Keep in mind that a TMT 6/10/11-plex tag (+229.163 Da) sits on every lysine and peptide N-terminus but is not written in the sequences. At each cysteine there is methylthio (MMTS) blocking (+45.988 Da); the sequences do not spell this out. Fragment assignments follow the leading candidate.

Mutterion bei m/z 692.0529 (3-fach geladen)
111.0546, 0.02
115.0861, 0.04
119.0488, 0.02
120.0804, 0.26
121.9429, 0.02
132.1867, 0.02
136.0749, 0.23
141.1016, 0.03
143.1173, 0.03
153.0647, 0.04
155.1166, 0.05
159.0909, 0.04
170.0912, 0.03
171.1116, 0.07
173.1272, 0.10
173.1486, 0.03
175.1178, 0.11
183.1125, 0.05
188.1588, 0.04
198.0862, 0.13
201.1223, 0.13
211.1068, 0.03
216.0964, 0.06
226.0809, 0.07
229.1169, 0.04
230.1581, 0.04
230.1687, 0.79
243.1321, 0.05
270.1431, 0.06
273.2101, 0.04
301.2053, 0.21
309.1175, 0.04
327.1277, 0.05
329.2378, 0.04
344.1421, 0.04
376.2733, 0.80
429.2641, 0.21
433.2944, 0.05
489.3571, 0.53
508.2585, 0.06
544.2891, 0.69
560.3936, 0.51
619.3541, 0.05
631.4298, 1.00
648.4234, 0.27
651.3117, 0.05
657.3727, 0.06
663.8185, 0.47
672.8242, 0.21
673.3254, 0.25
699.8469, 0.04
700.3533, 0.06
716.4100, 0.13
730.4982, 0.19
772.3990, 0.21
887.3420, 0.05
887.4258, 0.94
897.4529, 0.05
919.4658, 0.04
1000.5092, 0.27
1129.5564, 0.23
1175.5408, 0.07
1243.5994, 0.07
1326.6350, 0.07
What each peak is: {"internal VA-CO": 143.1173, "internal VA": 171.1116, "internal TV-CO": 173.1272, "internal TV-H2O": 183.1125, "internal NT-H2O": 198.0862, "internal TV": 201.1223, "internal NT": 216.0964, "internal DL": 229.1169, "whole tag": 230.1687, "internal LE": 243.1321, "a(1)": 273.2101, "b(1)": 301.2053, "internal DLD": 344.1421, "y(1)": 376.2733, "b(2)": 429.2641, "y(2)": 489.3571, "b(3)": 544.2891, "y(3)": 560.3936, "y(4)": 631.4298, "b(4)": 657.3727, "y(5)": 730.4982, "b(5)": 772.3990, "b(6)": 887.4258, "b(7)": 1000.5092, "b(8)": 1129.5564, "b(9)": 1243.5994, "b(10)-H2O": 1326.6350}
Possible identities:
- AQDLDDLENTVAALK (0.99)
Elemental formula: C84[13C]8H154N20[15N]2O31
Theoretical neutral mass: 2073.1359 Da
Explained intensity: 71%
Bond coverage: 14 of 14
From protein: Leucine zipper transcription factor-like protein 1 (Lztfl1, Q562C6)
Protein's organism: Rattus norvegicus
Observed mass: 2073.137 Da

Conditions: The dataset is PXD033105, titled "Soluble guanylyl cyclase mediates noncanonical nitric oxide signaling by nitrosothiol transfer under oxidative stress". Species in the dataset: Mus musculus and Rattus norvegicus. Protein digestion was performed with trypsin. These spectra were measured on Q Exactive HF.